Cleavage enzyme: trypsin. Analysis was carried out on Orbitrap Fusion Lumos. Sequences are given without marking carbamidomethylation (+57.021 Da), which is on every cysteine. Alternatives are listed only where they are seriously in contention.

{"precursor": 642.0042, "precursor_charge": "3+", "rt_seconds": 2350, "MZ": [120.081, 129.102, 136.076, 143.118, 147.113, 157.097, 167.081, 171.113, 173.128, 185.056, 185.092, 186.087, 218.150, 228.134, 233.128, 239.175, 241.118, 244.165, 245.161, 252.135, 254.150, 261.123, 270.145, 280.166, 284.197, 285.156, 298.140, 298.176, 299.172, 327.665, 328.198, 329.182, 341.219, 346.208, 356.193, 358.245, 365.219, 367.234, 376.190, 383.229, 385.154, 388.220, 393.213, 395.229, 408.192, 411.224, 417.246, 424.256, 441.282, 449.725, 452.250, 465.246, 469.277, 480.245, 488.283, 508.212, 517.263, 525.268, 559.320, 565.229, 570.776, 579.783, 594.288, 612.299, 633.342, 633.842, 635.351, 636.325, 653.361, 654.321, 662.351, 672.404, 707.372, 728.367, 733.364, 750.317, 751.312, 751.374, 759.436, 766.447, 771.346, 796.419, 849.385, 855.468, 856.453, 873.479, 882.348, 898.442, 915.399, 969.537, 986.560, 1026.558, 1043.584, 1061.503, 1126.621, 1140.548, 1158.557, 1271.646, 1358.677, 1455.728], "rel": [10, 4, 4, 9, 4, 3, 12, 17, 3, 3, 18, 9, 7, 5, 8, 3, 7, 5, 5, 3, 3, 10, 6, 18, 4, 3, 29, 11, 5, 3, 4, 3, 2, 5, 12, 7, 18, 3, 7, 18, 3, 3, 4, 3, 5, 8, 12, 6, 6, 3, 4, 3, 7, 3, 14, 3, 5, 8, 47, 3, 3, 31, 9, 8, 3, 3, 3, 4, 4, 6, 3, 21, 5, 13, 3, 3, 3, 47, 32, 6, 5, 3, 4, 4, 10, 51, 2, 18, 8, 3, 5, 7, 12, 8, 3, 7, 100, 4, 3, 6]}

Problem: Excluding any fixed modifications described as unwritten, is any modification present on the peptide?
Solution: No, nothing to report.

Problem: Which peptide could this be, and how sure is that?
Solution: IGIGQPSIPYFPHEGSPK (99%)

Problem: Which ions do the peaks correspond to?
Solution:
120.081,imm. F
129.102,y1-H2O
136.076,imm. Y
143.118,a2
147.113,y1
157.097,y3-H2O++
171.113,b2
228.134,GIG internal
244.165,y2
280.166,PSI-H2O internal
284.197,b3
298.176,PSI internal
299.172,IGQ internal
327.665,y6++
341.219,b4
356.193,GIGQ internal
376.190,y7++
388.220,y4
395.229,PSIP internal
408.192,PYF internal
441.282,a5
449.725,y8++
452.250,b5-NH3
469.277,b5
508.212,PHEGS internal
517.263,y5
570.776,y10-H2O++
579.783,y10++
635.351,b7-H2O
636.325,y11++
653.361,b7
654.321,y6
728.367,y13++
733.364,y7-H2O
751.374,y7
766.447,b8
771.346,PYFPHE internal
898.442,y8
1026.558,b10
1061.503,y9
1140.548,y10-H2O
1158.557,y10
1271.646,y11
1358.677,y12
1455.728,y13

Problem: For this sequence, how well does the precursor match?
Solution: Compared with the calculated m/z (642.0036), the error amounts to +0.9 ppm.

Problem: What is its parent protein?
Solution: Peptidase M6 (CTM46_07925, A0A2D3LL59), residues 120 to 137; number of other genes with the same peptide: 11.